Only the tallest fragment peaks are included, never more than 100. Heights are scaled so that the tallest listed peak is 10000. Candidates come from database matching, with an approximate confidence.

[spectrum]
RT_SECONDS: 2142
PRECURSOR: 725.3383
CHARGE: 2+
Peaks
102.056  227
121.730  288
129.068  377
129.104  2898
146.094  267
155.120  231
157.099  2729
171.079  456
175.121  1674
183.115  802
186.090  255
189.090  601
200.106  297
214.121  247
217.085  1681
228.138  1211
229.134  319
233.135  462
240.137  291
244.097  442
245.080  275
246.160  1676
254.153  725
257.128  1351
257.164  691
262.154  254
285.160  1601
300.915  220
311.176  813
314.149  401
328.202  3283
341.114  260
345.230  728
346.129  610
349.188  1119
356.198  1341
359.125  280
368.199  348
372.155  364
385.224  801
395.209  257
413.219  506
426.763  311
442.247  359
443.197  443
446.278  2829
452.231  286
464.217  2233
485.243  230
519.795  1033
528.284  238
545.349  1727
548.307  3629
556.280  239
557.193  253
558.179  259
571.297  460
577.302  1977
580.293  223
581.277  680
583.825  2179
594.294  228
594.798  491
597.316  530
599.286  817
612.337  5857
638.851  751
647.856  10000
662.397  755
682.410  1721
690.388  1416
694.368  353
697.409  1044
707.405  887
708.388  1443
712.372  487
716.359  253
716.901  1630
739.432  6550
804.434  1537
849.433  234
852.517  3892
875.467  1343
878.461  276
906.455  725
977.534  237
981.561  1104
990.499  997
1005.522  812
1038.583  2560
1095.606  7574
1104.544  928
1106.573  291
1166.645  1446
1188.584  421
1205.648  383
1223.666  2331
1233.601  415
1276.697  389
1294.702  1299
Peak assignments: immonium E 102.056 | y(1) 175.121 | a(2) 189.090 | b(2) 217.085 | y(2) 262.154 | b(3) 346.129 | y(3) 349.188 | y(4) 464.217 | b(5)-H2O 557.193 | b(5)-NH3 558.179 | y(5) 577.302 | y(6) 690.388 | y(7) 804.434 | y(8) 875.467 | y(9) 990.499 | y(10) 1104.544
Best match: TDENDANLIDSSR (probable)
Mods: none
Intensity explained: 15%
Cleavages seen: 11 of 12
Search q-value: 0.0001

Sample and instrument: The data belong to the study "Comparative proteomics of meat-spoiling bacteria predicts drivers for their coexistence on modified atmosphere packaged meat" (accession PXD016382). The sample: material: bacterial cells; medium: meat simulation medium; time: exponential growth phase. The enzyme used for digestion was trypsin. The fragmentation method was HCD, and the measurements were made on Q Exactive HF-X.